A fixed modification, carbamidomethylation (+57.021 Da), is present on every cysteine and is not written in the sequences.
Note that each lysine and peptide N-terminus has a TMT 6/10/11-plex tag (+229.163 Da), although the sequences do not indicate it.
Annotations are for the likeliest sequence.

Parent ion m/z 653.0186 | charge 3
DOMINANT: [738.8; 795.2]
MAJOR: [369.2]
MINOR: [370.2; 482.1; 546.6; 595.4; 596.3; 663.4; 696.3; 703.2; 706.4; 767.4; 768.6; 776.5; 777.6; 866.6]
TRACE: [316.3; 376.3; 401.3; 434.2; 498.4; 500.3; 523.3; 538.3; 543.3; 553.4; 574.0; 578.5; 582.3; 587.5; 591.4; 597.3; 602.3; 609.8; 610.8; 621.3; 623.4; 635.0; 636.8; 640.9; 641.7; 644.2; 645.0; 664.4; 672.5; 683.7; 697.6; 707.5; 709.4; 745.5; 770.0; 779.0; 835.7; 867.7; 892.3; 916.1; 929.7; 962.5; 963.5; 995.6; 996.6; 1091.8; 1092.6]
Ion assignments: 369.2 y3, 370.2 y3 13C, 482.1 y4, 543.3 b3, 553.4 y5, 609.8 b9^2+, 703.2 b11^2+, 706.4 b4, 707.5 b4 13C, 738.8 b12^2+, 795.2 b13^2+
Peptide: ELAYPASWADAALPPR, very likely
Error: +1.6 ppm
Backbone bonds with an ion: 6 of 15
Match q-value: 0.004
Observed mass: 1956.034 Da
Stretches of unproven order: E1-A3, P5-A9, D10-A11, P14-R16

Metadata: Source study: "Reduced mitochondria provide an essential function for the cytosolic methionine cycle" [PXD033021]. The sample originates from Paratrimastix pyriformis. The study maps the subcellular proteome of the free-living anaerobic flagellate Paratrimastix pyriformis, which has reduced mitochondria, using LOPIT. Differential centrifugation fractions were TMT-labelled, pooled into one multiplex and split into high-pH reversed-phase fractions, to assign proteins to organelles including those of one-carbon folate metabolism. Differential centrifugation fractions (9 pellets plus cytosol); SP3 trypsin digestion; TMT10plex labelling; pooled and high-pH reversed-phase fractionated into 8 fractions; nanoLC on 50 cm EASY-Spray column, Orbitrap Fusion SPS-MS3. Conditions of this sample: material: cells; tmt channels: differential centrifugation subcellular fractions (LOPIT). Protease used: trypsin. Fragmentation: CID; instrument: Orbitrap Fusion. MS2 resolution: low (0.5 m/z tolerance).